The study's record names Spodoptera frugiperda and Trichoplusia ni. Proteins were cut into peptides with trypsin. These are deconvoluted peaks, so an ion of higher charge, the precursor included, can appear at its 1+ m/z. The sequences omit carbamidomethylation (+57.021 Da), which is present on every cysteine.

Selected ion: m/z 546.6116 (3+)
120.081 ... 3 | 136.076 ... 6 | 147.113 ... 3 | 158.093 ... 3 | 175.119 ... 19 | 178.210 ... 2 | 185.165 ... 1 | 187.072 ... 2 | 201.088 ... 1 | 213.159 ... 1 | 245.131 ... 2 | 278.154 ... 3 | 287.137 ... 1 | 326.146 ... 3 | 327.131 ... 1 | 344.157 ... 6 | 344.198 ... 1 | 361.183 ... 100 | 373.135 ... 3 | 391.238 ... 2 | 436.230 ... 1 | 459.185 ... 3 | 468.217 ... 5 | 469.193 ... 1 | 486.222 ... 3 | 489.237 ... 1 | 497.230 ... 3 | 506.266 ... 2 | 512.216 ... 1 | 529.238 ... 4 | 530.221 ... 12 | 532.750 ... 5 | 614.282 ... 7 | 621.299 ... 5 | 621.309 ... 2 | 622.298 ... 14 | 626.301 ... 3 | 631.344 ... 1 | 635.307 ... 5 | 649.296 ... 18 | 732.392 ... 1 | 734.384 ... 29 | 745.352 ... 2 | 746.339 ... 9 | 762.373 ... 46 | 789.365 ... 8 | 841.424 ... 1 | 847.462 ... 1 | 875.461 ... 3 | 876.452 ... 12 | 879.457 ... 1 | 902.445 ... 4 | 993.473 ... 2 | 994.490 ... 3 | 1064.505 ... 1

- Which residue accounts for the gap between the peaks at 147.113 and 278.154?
  The peaks are 131.041 apart, matching methionine (M) with residue mass 131.040.

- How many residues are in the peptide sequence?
  The peptide has 13 residues.

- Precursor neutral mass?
  A neutral mass of 1636.813 Da follows from (m/z − 1.00728) × 3.

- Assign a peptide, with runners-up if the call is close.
  AEREYIIQEDLMK
Confidence: 99%

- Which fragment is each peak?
  147.113  y1
278.154  y2
391.238  y3
506.266  y4
635.307  y5
876.452  y7
201.088  b2
649.296  b5
762.373  b6
875.461  b7
489.237  y4-NH3
746.339  y6-NH3
468.217  b4-H2O
745.352  b6-NH3
621.299  a5
734.384  a6
373.135  int(QED)
486.222  int(IQED)
136.076  imm. Y

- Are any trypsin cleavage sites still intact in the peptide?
  The enzyme failed to cut after R3, giving a count of 1.

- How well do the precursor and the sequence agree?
  That is an error of -0.1 ppm, since the calculated m/z is 546.6116.